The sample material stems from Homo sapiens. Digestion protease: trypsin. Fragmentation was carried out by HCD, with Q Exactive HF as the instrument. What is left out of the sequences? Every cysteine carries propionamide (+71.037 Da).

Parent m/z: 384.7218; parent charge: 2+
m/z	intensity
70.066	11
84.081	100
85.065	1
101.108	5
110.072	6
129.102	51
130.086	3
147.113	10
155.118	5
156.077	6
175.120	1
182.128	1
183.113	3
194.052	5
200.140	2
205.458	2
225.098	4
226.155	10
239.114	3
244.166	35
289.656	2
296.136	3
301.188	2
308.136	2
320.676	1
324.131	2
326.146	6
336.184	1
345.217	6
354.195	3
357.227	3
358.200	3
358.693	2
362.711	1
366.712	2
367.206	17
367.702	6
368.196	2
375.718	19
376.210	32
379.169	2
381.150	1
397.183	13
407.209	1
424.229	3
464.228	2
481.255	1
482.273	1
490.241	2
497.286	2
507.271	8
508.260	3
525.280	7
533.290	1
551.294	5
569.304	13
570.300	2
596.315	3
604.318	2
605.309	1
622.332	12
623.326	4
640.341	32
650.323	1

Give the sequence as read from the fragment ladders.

Neutral precursor mass: 767.429 Da, from m/z 384.7218 at charge 2+.

y series, reading in from the C-terminus, initial value water plus a proton (19.018):
y1 147.113: +128.095 = K
y2 244.166: +97.053 = P
y3 345.217: +101.051 = T
y4 482.273: +137.056 = H
y5 569.304: +87.031 = S
y6 640.341: +71.037 = A
Subtracting the last y ion from MH+: 128.10 = K

The b series goes from the N-terminus, and its starting value is a proton (1.007):
b2 200.140: +199.133 = a gap, perhaps A + K
b4 424.229: +224.089 = a gap, perhaps H + S
b5 525.280: +101.051 = T
b6 622.332: +97.052 = P
Remainder from the last b ion to MH+ minus water: 128.09 = K

Matched to KASHTPK, 767.429 Da calc.

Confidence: 99%
Matched peaks: y1 at 147.113 | y2 at 244.166 | y3 at 345.217 | y4 at 482.273 | y5 at 569.304 | y6 at 640.341 | y6^2 at 320.676 | b2 at 200.140 | b4 at 424.229 | b5 at 525.280 | b6 at 622.332 | y1-H2O at 129.102 | y1-NH3 at 130.086 | y2-H2O at 226.155 | y5-H2O at 551.294 | b2-H2O at 182.128 | b2-NH3 at 183.113 | b4-NH3 at 407.209 | b5-H2O at 507.271 | b6-H2O at 604.318 | b6-NH3 at 605.309 | a1 at 101.108 | a5 at 497.286 | parent-H2O^2 at 375.718 | parent-NH3^2 at 376.210 | int(SH) at 225.098 | int(HT) at 239.114 | int(ASH) at 296.136 | int(SHT-H2O) at 308.136 | int(SHT) at 326.146 | int(ASHT) at 397.183 | Imm-P at 70.066 | Imm-K-NH3 at 84.081 | Imm-H at 110.072